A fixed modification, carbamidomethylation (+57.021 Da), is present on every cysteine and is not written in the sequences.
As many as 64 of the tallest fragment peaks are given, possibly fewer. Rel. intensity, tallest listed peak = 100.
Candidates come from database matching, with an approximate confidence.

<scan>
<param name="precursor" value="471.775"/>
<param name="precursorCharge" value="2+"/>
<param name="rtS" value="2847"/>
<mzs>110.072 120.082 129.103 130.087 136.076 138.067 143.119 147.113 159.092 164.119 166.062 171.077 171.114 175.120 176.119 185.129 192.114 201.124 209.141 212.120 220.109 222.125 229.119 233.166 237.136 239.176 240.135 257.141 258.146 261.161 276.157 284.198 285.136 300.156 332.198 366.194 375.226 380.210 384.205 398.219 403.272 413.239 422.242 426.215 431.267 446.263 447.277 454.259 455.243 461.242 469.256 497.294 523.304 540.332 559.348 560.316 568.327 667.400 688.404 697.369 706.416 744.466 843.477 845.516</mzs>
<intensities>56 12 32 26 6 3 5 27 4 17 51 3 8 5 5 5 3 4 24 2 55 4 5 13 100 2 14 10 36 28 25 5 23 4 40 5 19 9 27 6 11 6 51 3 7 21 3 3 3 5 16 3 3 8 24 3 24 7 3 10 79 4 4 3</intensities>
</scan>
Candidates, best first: {"VHFLAVEK": "99%"}
Modified residues: none; Formula: C45H71N11O11; Share of listed intensity explained: 77%; Backbone bonds with an ion: 7 of 7; Protein match: Transmembrane protease serine 11B (TMPRSS11B, Q86T26); Taxon: Homo sapiens; Observed mass: 941.535 Da
Labelled peaks:
147.113,y_1 +K
276.157,y_2 +E
375.226,y_3 +V
446.263,y_4 +A
559.348,y_5 +L
706.416,y_6 +F
843.477,y_7 +H
422.242,y_7(2+)
237.136,b_2 +VH
384.205,b_3 +F
497.294,b_4 +L
568.327,b_5 +A
667.400,b_6 +V
129.103,y_1-H2O
130.087,y_1-NH3
258.146,y_2-H2O
688.404,y_6-H2O
413.239,y_7-H2O(2+)
366.194,b_3-H2O
209.141,a_2
540.332,a_5
143.119,AV-CO internal
171.114,AV internal
185.129,LA internal
201.124,VE-CO internal
229.119,VE internal
233.166,FL-CO internal
257.141,HF-CO internal
261.161,FL internal
284.198,LAV internal
285.136,HF internal
300.156,AVE internal
332.198,FLA internal
398.219,HFL internal
431.267,FLAV internal
469.256,HFLA internal
110.072,imm H
120.082,imm F

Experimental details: The sample was taken from Homo sapiens. Fragmentation type: HCD.